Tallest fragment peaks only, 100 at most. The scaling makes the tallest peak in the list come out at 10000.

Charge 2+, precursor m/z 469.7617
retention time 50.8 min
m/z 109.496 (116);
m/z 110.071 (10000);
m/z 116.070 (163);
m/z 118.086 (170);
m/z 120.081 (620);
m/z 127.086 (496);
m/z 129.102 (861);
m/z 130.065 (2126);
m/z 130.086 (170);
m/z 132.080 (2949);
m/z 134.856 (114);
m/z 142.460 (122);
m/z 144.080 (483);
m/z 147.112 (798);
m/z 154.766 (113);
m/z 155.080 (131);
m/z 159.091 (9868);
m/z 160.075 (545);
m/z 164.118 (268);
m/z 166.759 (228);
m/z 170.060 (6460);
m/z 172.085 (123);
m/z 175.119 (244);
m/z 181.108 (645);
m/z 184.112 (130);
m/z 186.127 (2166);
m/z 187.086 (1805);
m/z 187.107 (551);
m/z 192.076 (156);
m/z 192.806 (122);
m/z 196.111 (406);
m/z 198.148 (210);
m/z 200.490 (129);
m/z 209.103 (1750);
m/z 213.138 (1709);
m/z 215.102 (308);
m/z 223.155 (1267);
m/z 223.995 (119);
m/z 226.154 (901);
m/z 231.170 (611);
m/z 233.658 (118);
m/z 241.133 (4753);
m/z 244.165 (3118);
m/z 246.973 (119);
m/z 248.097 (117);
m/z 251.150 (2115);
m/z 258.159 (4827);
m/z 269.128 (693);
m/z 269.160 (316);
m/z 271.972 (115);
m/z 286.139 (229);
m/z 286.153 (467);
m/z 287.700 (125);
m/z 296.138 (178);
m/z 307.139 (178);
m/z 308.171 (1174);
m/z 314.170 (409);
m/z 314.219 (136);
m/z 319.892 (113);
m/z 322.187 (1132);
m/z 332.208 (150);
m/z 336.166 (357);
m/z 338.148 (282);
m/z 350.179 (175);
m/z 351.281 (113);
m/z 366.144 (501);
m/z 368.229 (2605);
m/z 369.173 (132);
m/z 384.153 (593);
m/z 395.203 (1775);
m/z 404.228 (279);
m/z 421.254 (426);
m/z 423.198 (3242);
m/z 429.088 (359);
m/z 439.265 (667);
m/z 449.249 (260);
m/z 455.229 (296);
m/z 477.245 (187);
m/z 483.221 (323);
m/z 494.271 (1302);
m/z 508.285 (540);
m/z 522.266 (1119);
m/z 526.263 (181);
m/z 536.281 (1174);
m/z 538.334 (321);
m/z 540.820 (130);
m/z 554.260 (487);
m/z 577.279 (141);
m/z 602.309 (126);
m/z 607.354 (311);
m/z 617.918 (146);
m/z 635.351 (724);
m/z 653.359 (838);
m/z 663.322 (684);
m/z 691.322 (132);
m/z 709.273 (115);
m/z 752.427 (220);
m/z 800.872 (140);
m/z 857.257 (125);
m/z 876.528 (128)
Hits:
1) WVDVAHLV (confidence 99%)
Chemical formula: C45H67N11O11
Precursor mass error: +7.1 ppm
Backbone bonds with an ion: 7 of 7
Organism: Homo sapiens
Residues whose order the peaks leave open: none
Ion assignments:
  110.071 H immonium
  159.091 W immonium
  258.159 a2
  423.198 int DVAH
  368.229 y3
  308.171 int VAH
  322.187 int AHL
  653.359 y6
  635.351 y6-H2O
  439.265 y4
  231.170 y2
  286.153 b2
  421.254 y4-H2O
  314.170 int VDV
  538.334 y5
  286.139 int DVA
  752.427 y7
  118.086 y1

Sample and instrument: The sample analysed here came from Homo sapiens. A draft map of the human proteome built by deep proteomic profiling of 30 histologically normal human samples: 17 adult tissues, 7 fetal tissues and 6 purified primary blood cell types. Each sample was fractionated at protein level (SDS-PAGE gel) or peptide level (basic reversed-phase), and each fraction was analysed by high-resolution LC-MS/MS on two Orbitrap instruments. Recorded for this sample: clinical group: histologically normal; time: adult; material: CD4+ T cells; extract: basic reversed-phase peptide fractionation; method: basic reversed-phase fractionation, LTQ Orbitrap Velos; fraction: 17. Peptides were fragmented with HCD.